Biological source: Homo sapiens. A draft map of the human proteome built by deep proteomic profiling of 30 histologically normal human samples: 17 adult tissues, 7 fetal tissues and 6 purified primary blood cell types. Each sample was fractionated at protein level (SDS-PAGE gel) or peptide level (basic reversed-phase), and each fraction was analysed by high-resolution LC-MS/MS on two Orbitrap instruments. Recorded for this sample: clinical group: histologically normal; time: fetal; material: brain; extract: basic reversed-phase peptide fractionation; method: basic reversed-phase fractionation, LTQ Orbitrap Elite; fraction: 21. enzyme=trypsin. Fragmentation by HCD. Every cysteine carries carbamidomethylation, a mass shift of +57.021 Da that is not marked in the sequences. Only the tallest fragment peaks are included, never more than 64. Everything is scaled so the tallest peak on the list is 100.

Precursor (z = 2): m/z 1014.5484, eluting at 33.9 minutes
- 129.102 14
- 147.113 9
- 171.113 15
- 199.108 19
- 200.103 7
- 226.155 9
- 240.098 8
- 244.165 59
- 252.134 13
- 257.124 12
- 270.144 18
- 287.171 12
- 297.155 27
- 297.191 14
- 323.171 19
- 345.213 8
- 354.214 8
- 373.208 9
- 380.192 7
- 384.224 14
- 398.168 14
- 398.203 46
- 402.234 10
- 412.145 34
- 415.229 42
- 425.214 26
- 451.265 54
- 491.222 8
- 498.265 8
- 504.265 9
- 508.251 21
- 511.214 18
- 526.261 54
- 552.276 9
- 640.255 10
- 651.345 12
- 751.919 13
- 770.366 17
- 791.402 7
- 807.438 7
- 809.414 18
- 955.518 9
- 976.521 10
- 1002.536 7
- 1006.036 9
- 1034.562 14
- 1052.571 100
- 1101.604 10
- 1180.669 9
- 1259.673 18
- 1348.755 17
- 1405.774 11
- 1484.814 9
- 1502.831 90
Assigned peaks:
147.11  y1 +K
244.17  y2 +P
345.21  y3 +T
402.23  y4 +G
955.52  y9
1052.57  y10 +P
1180.67  y11 +K
1348.76  y13 +PA
1405.77  y14 +G
1502.83  y15 +P
751.92  y15^2
199.11  b2 +TP
270.14  b3 +A
398.20  b4 +Q
526.26  b5 +Q
976.52  b10
129.10  y1-18
226.16  y2-18
384.22  y4-18
1034.56  y10-18
1484.81  y15-18
807.44  y16-17^2
252.13  b3-18
380.19  b4-18
508.25  b5-18
171.11  a2
498.27  a5
1006.04  parent-17^2
200.10  int(AQ)
257.12  int(QQ)
297.16  int(PAQ)
297.19  int(PAK)
323.17  int(PGPA)
354.21  int(GPAK)
425.21  int(PAQQ)
451.27  int(PGPAK)
552.28  int(PPTQQ)
651.35  int(PPTQQV)
Matches: {"TPAQQPGPAKPPTQQVGTPK": "high"}
Modifications: none
Elemental formula: C89H146N26O28
Calculated monoisotopic mass: 2027.0800 Da
Precursor mass error: +1.1 ppm
Share of listed intensity explained: 77%
Backbone bonds with an ion: 13 of 19
From protein: Protein piccolo (PCLO, Q9Y6V0)
Residues: 400-419
Taxon: Homo sapiens